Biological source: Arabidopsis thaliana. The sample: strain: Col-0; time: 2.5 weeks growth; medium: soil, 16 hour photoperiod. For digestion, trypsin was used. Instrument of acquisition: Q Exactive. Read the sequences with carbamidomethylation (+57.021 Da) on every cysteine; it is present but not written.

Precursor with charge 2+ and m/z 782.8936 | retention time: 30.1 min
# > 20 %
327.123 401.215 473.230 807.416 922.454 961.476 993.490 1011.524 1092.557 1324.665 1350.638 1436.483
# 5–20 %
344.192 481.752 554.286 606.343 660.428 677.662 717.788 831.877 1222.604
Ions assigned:
606.343	y6
807.416	y8
922.454	y9
993.490	y10
1092.557	y11
1350.638	y13
473.230	b4
554.286	b5-H2O
Hits:
#1 TLEEVADNSSSAITK - 0.90
Molecular formula: C64H109N17O28
Mass error: +6.3 ppm
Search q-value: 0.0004